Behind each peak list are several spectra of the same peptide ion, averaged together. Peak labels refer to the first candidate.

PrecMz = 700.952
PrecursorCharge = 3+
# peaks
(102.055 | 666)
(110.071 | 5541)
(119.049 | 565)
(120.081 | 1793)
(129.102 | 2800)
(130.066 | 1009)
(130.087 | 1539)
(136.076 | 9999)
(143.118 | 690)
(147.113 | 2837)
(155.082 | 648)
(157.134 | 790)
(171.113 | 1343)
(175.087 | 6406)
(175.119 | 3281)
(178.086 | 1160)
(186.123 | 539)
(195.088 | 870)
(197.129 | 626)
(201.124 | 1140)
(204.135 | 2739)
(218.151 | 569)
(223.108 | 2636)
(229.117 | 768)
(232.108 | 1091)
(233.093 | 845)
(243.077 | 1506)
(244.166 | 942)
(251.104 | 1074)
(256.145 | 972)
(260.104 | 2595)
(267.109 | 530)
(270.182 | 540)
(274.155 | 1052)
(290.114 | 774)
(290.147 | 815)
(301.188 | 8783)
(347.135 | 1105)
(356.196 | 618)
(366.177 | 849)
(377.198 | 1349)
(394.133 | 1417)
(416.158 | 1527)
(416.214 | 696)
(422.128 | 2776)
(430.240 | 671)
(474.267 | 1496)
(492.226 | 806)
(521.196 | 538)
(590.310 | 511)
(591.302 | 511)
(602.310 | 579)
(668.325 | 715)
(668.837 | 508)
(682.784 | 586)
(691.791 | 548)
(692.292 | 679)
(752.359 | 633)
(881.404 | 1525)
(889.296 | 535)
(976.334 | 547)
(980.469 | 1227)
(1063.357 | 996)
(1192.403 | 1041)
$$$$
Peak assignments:
147.113 y1 +K
204.135 y2 +G
301.188 y3 +P
416.214 y4 +D
251.104 b2 +YS
129.102 y1-H2O
130.087 y1-NH3
186.123 y2-H2O
233.093 b2-H2O
290.114 b3-H2O
223.108 a2
416.158 int HYD
102.055 imm(E)
110.071 imm(H)
136.076 imm(Y)
Rank 1: YSGWVES[Oxidation]SDNDEHYDPGK (0.90)
Modifications: oxidation on S7 | Molecular formula: C90H121N23O36 | Backbone bonds with an ion: 5 of 17 | From protein: Protease 7 (ompT, P09169) | Location: 220-237 | Protein's organism: Escherichia coli

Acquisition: The sample material stems from Escherichia coli. Fragmentation | HCD.